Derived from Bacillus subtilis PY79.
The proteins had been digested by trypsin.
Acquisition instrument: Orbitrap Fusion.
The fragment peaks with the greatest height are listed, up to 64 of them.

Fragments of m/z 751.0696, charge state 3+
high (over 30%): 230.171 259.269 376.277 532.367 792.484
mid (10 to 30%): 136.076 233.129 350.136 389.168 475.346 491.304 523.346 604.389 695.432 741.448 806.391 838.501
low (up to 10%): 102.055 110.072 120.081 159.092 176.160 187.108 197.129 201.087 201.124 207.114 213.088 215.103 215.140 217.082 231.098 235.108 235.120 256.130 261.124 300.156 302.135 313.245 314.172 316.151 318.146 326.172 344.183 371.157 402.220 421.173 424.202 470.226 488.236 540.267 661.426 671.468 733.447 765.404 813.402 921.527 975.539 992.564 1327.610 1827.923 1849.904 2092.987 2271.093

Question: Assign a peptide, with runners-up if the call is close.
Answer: SSVDVLTELSDIAEPYGVK(tmt)
Assignment confidence: very strong

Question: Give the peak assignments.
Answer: y(1) = 376.277, y(2) = 475.346, y(3) = 532.367, y(4) = 695.432, y(5) = 792.484, y(6) = 921.527, y(7) = 992.564, b(4) = 389.168, b(5) = 488.236, y(7)-NH3 = 975.539, b(3)-H2O = 256.130, b(4)-H2O = 371.157, b(5)-H2O = 470.226, b(8)-H2O = 813.402, internal SV = 187.108, internal LT-H2O = 197.129, internal AE = 201.087, internal LS = 201.124, internal TE-H2O = 213.088, internal VD = 215.103, internal LT = 215.140, internal TE = 231.098, internal PY-CO = 233.129, internal PY = 261.124, internal DIA = 300.156, internal SVD = 302.135, internal VDV = 314.172, internal LSD = 316.151, internal PYG = 318.146, internal LTE-H2O = 326.172, internal LTE = 344.183, Imm-E = 102.055, Imm-Y = 136.076, whole tag = 230.171

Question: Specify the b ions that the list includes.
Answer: b4 and b5.

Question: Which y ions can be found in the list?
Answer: y1, y2, y3, y4, y5, y6 and y7.